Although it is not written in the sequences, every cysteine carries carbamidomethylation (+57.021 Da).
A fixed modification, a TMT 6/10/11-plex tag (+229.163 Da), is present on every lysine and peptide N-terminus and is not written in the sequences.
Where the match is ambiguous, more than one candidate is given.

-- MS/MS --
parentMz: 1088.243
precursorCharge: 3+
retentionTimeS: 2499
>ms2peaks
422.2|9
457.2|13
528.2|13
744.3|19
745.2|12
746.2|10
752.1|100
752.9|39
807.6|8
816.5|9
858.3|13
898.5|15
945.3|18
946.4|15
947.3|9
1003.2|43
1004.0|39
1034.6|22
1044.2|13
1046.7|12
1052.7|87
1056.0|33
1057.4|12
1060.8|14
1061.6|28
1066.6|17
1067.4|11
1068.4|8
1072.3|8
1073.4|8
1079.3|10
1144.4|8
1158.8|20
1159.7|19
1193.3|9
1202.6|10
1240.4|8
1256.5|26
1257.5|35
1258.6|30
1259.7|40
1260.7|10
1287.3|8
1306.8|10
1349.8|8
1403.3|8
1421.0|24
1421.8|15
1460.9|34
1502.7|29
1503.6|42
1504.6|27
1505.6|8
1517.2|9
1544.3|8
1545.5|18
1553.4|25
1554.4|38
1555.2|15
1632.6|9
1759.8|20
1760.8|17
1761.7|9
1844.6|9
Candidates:
* INAW[+31.9898]NSPTLPIYEPGLKEVVESCR (0.90)
Formula: C140[13C]8H234N34[15N]2O44S; Theoretical neutral mass: 3261.7109 Da; Intensity explained: 26%; Bond coverage: 9 of 23; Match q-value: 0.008
Explained peaks:
422.2 y3
457.2 b2
528.2 b3
752.1 y11 2+
807.6 b12-H2O 2+ or y12-H2O 2+
816.5 y12 2+ or b12 2+
1003.2 y15 2+
1158.8 y18 2+
1193.3 b17 2+ or y19-H2O 2+
1202.6 y19 2+
1257.5 b18 2+
1460.9 y23 2+
1502.7 y11

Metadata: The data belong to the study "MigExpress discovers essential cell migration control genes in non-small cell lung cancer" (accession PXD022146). The sample originates from Homo sapiens. Sample conditions: material: cultured cells (cell lysate); medium: RPMI with 10% FBS. The digest was prepared with trypsin. Instrument used: Orbitrap Fusion Lumos. Fragmentation used: CID. Low-resolution MS/MS; allow 0.5 m/z on fragment masses.